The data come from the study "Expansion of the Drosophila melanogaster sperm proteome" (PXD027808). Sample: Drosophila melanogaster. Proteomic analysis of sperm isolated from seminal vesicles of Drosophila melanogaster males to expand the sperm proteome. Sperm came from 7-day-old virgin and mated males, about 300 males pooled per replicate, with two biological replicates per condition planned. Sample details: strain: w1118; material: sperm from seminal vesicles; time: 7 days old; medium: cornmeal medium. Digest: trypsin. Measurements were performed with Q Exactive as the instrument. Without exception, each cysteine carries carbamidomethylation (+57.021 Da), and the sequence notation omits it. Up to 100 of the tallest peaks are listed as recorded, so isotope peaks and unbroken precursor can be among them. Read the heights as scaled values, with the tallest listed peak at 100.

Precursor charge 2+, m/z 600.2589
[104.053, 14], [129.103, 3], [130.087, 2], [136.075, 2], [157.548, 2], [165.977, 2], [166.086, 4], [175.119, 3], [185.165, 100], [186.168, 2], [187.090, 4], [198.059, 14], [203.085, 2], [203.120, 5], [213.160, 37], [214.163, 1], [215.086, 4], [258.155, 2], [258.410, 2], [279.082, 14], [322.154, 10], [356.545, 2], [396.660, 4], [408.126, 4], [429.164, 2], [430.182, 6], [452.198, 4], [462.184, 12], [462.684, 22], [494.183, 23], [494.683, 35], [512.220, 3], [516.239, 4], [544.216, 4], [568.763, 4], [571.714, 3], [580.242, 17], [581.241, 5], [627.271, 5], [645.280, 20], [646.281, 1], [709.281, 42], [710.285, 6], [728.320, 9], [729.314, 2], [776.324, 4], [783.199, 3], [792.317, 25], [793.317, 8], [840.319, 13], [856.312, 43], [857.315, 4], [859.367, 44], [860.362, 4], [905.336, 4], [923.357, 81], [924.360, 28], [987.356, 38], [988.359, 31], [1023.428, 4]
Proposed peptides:
1) LVMM[Oxidation]EEEM[Oxidation]R | 80%
2) LVM[Oxidation]MEEEM[Oxidation]R | 15%
These differ only in where the modification sits.
Protein match: GH13165p (Rsph4a, Q9W1D3); Position in protein: 277-285; Species: Drosophila melanogaster; Neutral mass: 1198.503 Da
Matched peaks, taking the likeliest candidate: imm. M at 104.053; y_1 at 175.119; a_2 at 185.165; a_2 iso1 at 186.168; b_2 at 213.160; b_2 iso1 at 214.163; y_2-CH4SO at 258.155; internal-MM[Oxidation] at 279.082; y_2 at 322.154; internal-MM[Oxidation]E at 408.126; y_7-CH4SO²⁺ at 462.184; y_7²⁺ at 494.183; y_4-CH4SO at 516.239; y_4 at 580.242; y_4 iso1 at 581.241; y_5-CH4SO at 645.280; y_5-CH4SO iso1 at 646.281; y_5 at 709.281; y_5 iso1 at 710.285; y_6-CH4SO at 792.317; y_6-CH4SO iso1 at 793.317; y_6 at 856.312; y_6 iso1 at 857.315; y_7-CH4SO at 923.357; y_7-CH4SO iso1 at 924.360; y_7 at 987.356; y_7 iso1 at 988.359